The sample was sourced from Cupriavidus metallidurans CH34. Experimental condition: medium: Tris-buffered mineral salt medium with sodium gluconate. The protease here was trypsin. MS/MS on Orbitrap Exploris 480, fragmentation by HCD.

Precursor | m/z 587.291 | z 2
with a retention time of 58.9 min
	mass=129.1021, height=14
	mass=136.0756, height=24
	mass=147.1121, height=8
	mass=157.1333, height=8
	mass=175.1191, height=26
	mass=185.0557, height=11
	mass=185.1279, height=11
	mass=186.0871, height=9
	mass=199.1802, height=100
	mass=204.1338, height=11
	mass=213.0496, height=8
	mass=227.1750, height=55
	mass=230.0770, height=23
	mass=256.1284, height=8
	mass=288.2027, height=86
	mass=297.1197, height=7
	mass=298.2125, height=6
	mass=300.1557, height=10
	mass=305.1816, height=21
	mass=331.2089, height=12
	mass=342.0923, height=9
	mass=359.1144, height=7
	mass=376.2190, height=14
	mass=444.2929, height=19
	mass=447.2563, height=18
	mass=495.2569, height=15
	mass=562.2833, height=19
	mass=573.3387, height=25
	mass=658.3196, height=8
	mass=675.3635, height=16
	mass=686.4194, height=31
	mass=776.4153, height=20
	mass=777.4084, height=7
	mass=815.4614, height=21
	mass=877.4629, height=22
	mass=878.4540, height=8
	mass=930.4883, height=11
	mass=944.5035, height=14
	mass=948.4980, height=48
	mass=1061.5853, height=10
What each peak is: [(175.12, "y1"), (331.21, "y3"), (444.29, "y4"), (573.34, "y5"), (686.42, "y6"), (815.46, "y7"), (944.50, "y8"), (230.08, "b2"), (213.05, "b2-NH3"), (342.09, "b3-NH3"), (300.16, "ELG internal")]
Best candidate: DNEELELGVR (99%)
Chemical formula: C48H80N14O20
Calculated monoisotopic mass: 1172.5673 Da
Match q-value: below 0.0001
Protein match: Transcriptional regulator, IclR family (Rmet_1205, Q1LP35)
Organism: Cupriavidus metallidurans
Order not fixed by the main ion series: D1-N2, G8-V9
Probably co-isolated: ILATTLDAATGK/2 at m/z 587.84, with y1 147.11, y2 204.13, b2 227.18, b3 298.21, y3 305.18, y4 376.22, y5 447.26, y6 562.28, y7 675.36, y8 776.42, y9 877.46, y10 948.50, y11 1061.59